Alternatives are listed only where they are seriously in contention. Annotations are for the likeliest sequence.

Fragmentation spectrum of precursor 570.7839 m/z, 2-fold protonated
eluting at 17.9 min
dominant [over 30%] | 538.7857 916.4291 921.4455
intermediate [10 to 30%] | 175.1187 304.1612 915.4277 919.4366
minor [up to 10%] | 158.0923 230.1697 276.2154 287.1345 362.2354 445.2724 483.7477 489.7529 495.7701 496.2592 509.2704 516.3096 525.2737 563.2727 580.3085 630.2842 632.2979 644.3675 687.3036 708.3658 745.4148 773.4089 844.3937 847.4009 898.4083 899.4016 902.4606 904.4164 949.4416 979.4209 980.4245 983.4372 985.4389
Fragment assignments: 175.1187 [y1+ +R], 304.1612 [y2+ +E], 632.2979 [y5+ +AQE], 362.2354 [b1+ +[+304.2071]-G], 509.2704 [b2+ +M[+15.9949]], 580.3085 [b3+ +A], 708.3658 [b4+ +Q], 158.0923 [y1-NH3+], 287.1345 [y2-NH3+], 445.2724 [b2-CH4SO+], 516.3096 [b3-CH4SO+], 644.3675 [b4-CH4SO+], 773.4089 [b5-CH4SO+], 538.7857 [parent-CH4SO++]
Call: [+304.2071]-GM[+15.9949]AQEER (very high)
Modifications: a TMTpro tag on the N-terminus and oxidation on M2 | Monoisotopic mass: 1139.5566 Da | Mass error: -2.9 ppm | Backbone bonds with an ion: 6 of 6 | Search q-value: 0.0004 | Protein's organism: Homo sapiens | Observed mass: 1139.553 Da | Order not shown by the fragments: none

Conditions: Sample from Homo sapiens. Enzyme used for proteolysis: trypsin. MS instrument: Orbitrap Exploris 480 | fragmentation: HCD.